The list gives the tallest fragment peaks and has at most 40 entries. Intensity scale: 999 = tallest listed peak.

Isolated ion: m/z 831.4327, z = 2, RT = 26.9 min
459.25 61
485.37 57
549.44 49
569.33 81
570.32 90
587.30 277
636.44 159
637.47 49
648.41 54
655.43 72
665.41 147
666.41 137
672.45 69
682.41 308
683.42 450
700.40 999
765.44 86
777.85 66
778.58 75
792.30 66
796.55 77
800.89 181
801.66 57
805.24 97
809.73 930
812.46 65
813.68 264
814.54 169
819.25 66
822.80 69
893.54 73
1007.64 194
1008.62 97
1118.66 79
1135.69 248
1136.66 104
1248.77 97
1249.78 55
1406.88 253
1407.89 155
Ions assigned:
  549.44 y4
  636.44 y5
  765.44 y6
  893.54 y7
  1007.64 y8
  1135.69 y9
  1248.77 y10
  1406.88 y12
  655.43 b6
  1118.66 y9-NH3
  822.80 parent-H2O++
  1136.66 y9 isotope
  1249.78 y10 isotope
  1407.89 y12 isotope
Ranked matches:
* (+26.02)-TKGTIQNQESFLNR (very likely)
Mods: an acetaldehyde adduct on the N-terminus; Precursor error: -1.5 ppm; Bond coverage: 8 of 13; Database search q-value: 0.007; Source protein: Lactate utilization protein C (lutC, O32259); Protein positions: 2-15; Observed mass: 1660.851 Da; Order not fixed by the main ion series: T1-K2, G3-T4, F11-R14

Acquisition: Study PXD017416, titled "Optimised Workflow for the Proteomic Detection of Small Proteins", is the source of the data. Origin (species): Bacillus subtilis subsp. subtilis str. 168. Sample conditions: strain: 168 trp+; material: cells (intracellular proteins); extract: Arg-C digest; method: LTQ Orbitrap Elite, CID. Fragmentation by CID. Fragment m/z values are accurate only to about 0.5.